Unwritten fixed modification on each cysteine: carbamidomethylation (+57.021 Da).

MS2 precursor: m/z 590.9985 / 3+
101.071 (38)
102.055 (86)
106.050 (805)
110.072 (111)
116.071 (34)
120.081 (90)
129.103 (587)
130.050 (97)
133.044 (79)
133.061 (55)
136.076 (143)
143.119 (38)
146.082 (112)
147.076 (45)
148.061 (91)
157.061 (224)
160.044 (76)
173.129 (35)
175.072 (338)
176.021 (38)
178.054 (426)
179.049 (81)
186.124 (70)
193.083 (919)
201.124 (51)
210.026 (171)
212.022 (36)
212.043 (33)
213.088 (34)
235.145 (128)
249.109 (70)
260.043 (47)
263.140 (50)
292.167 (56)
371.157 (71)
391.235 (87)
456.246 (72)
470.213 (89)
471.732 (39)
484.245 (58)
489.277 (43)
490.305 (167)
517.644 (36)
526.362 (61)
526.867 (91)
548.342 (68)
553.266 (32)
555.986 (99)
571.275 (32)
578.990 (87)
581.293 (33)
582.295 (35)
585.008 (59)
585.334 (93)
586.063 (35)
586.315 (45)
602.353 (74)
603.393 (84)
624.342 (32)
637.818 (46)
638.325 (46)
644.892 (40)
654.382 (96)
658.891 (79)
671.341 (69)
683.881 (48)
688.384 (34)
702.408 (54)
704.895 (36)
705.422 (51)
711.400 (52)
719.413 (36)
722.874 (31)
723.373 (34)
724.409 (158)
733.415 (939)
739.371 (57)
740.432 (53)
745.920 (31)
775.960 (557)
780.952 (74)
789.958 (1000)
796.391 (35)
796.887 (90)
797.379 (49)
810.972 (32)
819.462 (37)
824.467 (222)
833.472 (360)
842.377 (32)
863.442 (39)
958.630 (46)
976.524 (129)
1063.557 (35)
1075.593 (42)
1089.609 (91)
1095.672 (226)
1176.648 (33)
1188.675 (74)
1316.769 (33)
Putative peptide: VYKVLKQVHPDTGISS - 0.99
Mods: none
Molecular formula: C80H131N21O24
Mass error: +3.4 ppm
Matched intensity: 53%
Bond coverage: 9 of 15
Measured neutral mass: 1769.974 Da
Residues the ladder does not order: V1-Y2, K6-H9, P10-D11, T12-G13
Explained peaks:
- 106.050: y1
- 193.083: y2
- 263.140: b2
- 391.235: b3
- 490.305: b4
- 603.393: b5
- 1095.672: b9
- 548.342: b9^2
- 654.382: b11^2
- 733.415: b13^2
- 789.958: b14^2
- 833.472: b15^2
- 175.072: y2-H2O
- 745.920: y14-H2O^2
- 724.409: b13-H2O^2
- 780.952: b14-H2O^2
- 824.467: b15-H2O^2
- 235.145: a2
- 173.129: IS-CO internal
- 201.124: IS internal
- 213.088: PD internal
- 292.167: YK internal
- 371.157: PDTG internal
- 484.245: PDTGI internal
- 571.275: PDTGIS internal
- 101.071: immonium Q
- 110.072: immonium H
- 136.076: immonium Y

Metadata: organism=Homo sapiens. Sample conditions: genotype: wild type. These peptides were analyzed without prior protease digestion. Mass spectrometer: Orbitrap Exploris 480.